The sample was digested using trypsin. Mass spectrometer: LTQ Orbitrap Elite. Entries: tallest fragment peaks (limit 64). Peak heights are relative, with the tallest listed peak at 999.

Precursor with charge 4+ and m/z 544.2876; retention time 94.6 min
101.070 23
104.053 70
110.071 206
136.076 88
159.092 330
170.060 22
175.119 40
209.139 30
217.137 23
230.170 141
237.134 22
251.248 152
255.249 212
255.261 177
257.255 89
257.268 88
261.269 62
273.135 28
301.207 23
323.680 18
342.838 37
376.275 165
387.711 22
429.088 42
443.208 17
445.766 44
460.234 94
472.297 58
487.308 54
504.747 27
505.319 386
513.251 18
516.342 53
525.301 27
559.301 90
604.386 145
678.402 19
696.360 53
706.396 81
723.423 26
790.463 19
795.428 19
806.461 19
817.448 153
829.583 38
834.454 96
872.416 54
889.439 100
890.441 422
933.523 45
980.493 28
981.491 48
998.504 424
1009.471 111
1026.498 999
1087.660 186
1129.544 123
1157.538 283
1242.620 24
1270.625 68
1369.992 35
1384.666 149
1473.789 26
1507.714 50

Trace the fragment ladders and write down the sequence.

The precursor appears at m/z 544.2876 with charge 4+; its neutral mass is 2173.121 Da.

y series read C-terminus first; origin at water plus a proton (19.018):
y1 376.275: +357.257 = K(+229.16)
y2 505.319: +129.044 = E
y3 604.386: +99.067 = V
y4 790.463: +186.077 = W
Step from the final y ion to the whole peptide (MH+): 1383.67 = a gap, left open

In the b series, reading runs from the N-terminus and begins at a proton (1.007):
b ion 889.439: +888.432 = a gap, left open
b ion 1026.498: +137.059 = H
b ion 1157.538: +131.040 = M
b ion 1270.625: +113.087 = L/I
b ion 1384.666: +114.041 = N

Partial sequence: [gap 888.432]HMLNWVEK[TMT6plex]. Mass does not tell L from I, so L stands for either.

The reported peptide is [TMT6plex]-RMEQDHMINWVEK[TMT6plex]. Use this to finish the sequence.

The gap of 888.432 is [TMT6plex]-RMEQD, calculated 888.433.
The whole peptide comes to 2173.118 Da, against 2173.121 measured.

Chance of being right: 0.99
Marked peaks: 101.070 imm Q, 104.053 imm M, 110.071 imm H, 159.092 imm W, 230.170 tag ion, 323.680 b3²⁺, 342.838 b6³⁺, 376.275 y1, 387.711 b4²⁺, 487.308 y2-H2O, 504.747 b6-H2O²⁺, 505.319 y2, 604.386 y3, 790.463 y4, 872.416 b5-NH3, 889.439 b5, 998.504 a6, 1009.471 b6-NH3, 1026.498 b6, 1129.544 a7, 1157.538 b7, 1242.620 a8, 1270.625 b8, 1384.666 b9